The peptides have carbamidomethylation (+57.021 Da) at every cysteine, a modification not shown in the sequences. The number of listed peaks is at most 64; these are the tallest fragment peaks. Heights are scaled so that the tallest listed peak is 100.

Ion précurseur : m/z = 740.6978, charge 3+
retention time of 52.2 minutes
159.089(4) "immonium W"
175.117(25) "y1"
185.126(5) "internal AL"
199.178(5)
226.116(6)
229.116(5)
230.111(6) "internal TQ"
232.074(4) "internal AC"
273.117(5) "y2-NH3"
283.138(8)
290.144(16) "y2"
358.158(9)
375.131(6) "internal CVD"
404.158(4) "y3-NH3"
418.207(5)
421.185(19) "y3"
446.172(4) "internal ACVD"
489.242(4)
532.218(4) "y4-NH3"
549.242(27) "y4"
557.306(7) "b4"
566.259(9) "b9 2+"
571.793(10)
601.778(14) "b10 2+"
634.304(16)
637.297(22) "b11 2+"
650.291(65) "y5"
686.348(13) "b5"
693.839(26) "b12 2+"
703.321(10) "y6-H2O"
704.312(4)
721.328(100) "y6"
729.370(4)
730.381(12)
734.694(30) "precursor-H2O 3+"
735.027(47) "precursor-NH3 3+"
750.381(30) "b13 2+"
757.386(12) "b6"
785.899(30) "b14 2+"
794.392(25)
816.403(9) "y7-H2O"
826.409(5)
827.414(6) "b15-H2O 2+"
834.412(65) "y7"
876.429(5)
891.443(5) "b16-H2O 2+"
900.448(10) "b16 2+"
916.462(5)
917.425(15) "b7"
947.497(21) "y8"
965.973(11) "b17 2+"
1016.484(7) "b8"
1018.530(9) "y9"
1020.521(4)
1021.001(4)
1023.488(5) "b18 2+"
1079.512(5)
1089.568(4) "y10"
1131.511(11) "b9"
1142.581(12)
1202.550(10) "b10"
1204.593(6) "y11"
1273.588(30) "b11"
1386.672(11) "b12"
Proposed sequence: KWELEACVDAALLATQMDR
Match probability: 99%
Lower-ranked matches: none close
Modifications: only the fixed ones; Error: +0.0 ppm; Bond coverage: 15 of 18; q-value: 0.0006; Precursor neutral mass: 2219.072 Da

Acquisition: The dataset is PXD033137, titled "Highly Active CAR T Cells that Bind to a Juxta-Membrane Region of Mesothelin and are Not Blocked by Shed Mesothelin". The specimen is from Homo sapiens. Conditions of this sample: material: ascites fluid; extract: anti-mesothelin immunoaffinity purified shed mesothelin, trypsin digest; fraction: fraction 3. Protein digestion was performed with trypsin. The instrument used was Orbitrap Fusion.